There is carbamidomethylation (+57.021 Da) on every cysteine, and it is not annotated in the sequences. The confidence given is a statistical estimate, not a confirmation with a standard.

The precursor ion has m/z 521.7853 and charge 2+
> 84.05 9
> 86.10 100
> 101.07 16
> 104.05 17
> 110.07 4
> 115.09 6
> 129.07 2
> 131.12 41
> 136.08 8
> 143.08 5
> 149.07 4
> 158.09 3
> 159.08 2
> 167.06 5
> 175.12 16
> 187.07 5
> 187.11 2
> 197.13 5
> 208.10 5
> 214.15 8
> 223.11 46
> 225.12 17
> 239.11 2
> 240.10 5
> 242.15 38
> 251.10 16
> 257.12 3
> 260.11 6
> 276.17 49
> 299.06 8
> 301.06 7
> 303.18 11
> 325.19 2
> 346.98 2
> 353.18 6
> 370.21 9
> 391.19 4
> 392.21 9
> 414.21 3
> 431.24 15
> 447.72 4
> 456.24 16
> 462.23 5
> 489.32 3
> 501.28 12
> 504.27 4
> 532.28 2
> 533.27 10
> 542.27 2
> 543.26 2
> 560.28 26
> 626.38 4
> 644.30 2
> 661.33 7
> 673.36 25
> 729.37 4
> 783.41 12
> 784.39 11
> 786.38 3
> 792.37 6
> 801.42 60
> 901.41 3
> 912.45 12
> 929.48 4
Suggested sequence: LQQIEQGAR
Match confidence: 0.99
Calculated mass: 1041.5567 Da
Precursor mass error: -0.6 ppm
Backbone bonds with an ion: 7 of 8
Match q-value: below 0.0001
Precursor neutral mass: 1041.556 Da
Marked peaks:
m/z 86.10: imm L/I
m/z 801.42: y7
m/z 242.15: b2
m/z 560.28: y5
m/z 673.36: y6
m/z 225.12: b2-17
m/z 101.07: imm Q
m/z 456.24: y8-18^2
m/z 175.12: y1
m/z 431.24: y4
m/z 912.45: y8-17
m/z 783.41: y7-18
m/z 303.18: y3
m/z 784.39: y7-17
m/z 370.21: b3
m/z 84.05: imm E-18
m/z 392.21: y7-18^2
m/z 214.15: a2
m/z 353.18: b3-17
m/z 929.48: y8
m/z 158.09: y1-17
m/z 257.12: internal QQ
m/z 414.21: y4-17
m/z 129.07: internal GA
m/z 542.27: y5-18
m/z 543.26: y5-17

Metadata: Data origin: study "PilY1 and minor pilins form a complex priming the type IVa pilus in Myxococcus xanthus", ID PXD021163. Sampled organism(s): Myxococcus xanthus DK 1622. Sample conditions: strain: DK1622 derivative. Proteolysis: trypsin. Tandem mass spectra were obtained on Q Exactive.